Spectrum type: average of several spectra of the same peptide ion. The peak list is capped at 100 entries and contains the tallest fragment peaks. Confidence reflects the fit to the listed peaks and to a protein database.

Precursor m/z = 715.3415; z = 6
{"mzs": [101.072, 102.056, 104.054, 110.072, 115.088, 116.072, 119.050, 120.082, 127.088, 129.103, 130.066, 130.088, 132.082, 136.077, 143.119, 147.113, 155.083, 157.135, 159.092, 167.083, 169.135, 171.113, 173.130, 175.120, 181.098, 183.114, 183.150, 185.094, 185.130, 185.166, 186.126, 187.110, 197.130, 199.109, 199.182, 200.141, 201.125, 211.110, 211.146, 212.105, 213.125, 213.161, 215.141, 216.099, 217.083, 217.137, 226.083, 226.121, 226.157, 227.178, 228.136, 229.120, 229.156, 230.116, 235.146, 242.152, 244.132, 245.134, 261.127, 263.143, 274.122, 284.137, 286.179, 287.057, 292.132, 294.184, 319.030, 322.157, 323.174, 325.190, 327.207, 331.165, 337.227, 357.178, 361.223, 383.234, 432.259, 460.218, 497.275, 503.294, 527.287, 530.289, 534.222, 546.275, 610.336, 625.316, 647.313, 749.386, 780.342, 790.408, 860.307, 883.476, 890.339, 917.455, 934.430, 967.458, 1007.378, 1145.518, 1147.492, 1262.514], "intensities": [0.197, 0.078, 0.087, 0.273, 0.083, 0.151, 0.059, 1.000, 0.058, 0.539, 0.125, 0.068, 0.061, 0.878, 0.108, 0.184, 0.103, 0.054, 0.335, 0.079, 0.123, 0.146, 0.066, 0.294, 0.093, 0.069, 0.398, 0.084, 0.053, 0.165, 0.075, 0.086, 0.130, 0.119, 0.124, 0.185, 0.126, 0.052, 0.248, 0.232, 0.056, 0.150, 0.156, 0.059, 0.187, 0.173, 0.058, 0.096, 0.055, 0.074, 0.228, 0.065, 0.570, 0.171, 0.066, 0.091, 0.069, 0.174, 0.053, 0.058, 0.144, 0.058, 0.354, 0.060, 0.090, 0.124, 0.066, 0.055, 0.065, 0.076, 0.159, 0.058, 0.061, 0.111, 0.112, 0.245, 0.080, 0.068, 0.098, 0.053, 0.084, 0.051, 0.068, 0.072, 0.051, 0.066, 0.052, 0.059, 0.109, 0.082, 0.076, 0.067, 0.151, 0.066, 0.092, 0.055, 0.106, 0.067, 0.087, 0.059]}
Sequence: INELAHAAM(ox)TNQDYPTFNFLQWYVSEQHEEEKLFK
Certainty: 0.60
Peaks accounted for: 120.08: Imm-F, 136.08: Imm-Y, 129.10: y1-H2O+, 159.09: Imm-W, 110.07: Imm-H, 228.14: b2+, 101.07: Imm-Q, 200.14: a2+, 147.11: y1+, 294.18: y2+, 357.18: b3+, 104.05: Imm-M, 102.06: Imm-E, 460.22: internal PTFN, 130.09: y1-NH3+, 1145.52: b20-H2O++, 917.46: y14-H2O++, 749.39: b7+, 331.17: b6-NH3++, 967.46: b9+, 211.11: b2-NH3+, 647.31: b12-NH3++, 530.29: y8++

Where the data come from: The material is from Escherichia coli. Fragmentation method: HCD.